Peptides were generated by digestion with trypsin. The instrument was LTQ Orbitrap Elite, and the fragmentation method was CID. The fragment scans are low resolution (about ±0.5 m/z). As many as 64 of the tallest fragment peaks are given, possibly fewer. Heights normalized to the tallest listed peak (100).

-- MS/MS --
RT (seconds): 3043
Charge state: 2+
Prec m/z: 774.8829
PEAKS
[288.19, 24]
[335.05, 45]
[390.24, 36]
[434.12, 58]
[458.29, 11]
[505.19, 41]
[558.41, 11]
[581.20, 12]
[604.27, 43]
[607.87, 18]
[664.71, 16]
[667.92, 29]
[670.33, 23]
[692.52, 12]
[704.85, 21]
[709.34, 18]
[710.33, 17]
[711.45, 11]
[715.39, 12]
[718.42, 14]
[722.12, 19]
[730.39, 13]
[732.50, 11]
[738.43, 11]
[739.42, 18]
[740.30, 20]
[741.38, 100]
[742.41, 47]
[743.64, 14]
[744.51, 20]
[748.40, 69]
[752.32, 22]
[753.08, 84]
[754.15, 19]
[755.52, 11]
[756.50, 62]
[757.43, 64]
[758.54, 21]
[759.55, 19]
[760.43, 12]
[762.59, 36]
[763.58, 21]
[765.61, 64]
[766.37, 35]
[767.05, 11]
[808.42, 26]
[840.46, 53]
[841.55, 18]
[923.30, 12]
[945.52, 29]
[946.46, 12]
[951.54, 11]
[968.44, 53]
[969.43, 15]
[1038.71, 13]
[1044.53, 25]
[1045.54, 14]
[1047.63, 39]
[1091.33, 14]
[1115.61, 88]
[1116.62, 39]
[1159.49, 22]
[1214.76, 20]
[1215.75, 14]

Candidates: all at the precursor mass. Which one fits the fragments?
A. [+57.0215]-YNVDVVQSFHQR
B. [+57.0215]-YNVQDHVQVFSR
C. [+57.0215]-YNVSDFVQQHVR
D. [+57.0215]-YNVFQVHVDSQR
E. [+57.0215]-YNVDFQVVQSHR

Answer: D ([+57.0215]-YNVFQVHVDSQR). The counts of b and y ions that match are 7 for A, 7 for B, 8 for C, 19 for D and 8 for E.

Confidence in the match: highly likely
Marked peaks: y3 (390.24); y4 (505.19); y5 (604.27); y6 (741.38); y7 (840.46); y8 (968.44); y9 (1115.61); y9++ (558.41); y10 (1214.76); y10++ (607.87); b2 (335.05); b3 (434.12); b4 (581.20); b5 (709.34); b6 (808.42); b7 (945.52); b8 (1044.53); b9 (1159.49); p-H2O++ (765.61); y6 iso1 (742.41); y7 iso1 (841.55); b7 iso1 (946.46); y8 iso1 (969.43); b8 iso1 (1045.54); y9 iso1 (1116.62); y10 iso1 (1215.75)